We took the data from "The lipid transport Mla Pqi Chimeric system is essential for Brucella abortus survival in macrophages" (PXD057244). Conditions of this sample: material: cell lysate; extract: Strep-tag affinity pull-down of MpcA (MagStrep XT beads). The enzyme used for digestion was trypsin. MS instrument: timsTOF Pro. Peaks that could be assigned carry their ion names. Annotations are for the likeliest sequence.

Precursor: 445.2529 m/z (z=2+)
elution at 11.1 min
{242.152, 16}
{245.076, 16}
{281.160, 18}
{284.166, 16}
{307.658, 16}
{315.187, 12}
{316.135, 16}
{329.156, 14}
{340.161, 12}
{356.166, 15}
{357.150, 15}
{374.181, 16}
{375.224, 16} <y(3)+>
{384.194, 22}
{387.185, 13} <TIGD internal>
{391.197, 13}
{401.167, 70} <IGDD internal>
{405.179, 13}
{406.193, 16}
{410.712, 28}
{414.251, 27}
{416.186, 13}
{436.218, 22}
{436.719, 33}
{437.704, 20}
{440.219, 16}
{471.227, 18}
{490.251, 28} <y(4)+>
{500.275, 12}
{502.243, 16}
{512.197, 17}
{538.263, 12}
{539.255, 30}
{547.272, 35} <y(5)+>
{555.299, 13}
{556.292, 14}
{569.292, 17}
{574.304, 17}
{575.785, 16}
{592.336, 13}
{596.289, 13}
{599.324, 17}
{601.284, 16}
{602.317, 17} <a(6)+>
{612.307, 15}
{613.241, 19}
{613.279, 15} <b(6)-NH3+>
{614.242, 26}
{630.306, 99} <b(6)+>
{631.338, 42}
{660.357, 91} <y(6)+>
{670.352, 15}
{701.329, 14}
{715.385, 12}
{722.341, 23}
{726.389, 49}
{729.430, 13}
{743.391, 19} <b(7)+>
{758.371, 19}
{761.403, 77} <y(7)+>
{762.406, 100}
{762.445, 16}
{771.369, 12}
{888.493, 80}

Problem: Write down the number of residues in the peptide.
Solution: It contains 8 residues.

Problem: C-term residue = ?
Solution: Lysine (K)

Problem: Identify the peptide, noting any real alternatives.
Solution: KTIGDDIK
Confidence in the match: confident, 99%
Alternative assignments: n/a

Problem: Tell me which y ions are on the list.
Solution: y3, y4, y5, y6 and y7.